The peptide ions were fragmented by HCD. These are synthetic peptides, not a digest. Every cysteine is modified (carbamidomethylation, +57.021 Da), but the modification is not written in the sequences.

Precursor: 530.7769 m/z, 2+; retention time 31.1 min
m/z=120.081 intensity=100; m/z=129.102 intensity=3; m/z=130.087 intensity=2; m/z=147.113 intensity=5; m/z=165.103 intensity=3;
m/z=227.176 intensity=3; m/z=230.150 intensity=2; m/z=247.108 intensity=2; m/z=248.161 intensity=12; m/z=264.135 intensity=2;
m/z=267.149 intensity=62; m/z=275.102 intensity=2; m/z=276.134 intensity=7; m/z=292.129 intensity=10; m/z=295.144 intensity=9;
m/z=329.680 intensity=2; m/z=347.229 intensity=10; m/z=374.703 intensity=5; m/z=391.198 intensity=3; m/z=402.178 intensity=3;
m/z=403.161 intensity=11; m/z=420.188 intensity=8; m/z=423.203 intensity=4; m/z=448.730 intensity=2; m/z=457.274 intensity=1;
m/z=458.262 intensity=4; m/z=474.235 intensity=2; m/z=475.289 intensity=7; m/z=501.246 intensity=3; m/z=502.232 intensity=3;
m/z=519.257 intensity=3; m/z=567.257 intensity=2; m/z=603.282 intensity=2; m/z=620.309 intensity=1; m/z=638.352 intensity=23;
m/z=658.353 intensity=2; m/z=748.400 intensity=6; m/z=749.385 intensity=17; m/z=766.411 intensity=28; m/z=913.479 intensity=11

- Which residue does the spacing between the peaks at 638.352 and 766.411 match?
  It works out to 128.059, which fits glutamine (Q) (residue mass 128.059).

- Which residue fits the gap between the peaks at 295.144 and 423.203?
  Gap: 128.059 | Match: glutamine (Q) | Residue mass: 128.059

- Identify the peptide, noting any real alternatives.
  FFQYQVTK
Confidence: 0.99

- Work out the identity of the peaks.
  120.081 = imm(F) | 129.102 = y(1)-H2O | 130.087 = y(1)-NH3 | 147.113 = y(1) | 230.150 = y(2)-H2O | 248.161 = y(2) | 264.135 = internal QY-CO | 267.149 = a(2) | 276.134 = internal FQ | 292.129 = internal QY | 295.144 = b(2) | 347.229 = y(3) | 374.703 = y(6)-H2O^2+ | 391.198 = internal YQV | 420.188 = internal QYQ | 423.203 = b(3) | 448.730 = y(7)-NH3^2+ | 457.274 = y(4)-H2O | 458.262 = y(4)-NH3 | 475.289 = y(4) | 519.257 = internal QYQV | 567.257 = internal FQYQ | 638.352 = y(5) | 748.400 = y(6)-H2O | 749.385 = y(6)-NH3 | 766.411 = y(6) | 913.479 = y(7)

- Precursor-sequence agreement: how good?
  Using the theoretical m/z of 530.7767, one obtains an error of +0.3 ppm.

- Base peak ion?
  m/z 120.081 is imm(F): the immonium ion of phenylalanine.

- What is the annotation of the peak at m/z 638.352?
  You are looking at y(5) at m/z 638.352, which corresponds to the last 5 residues (YQVTK), charge 1+.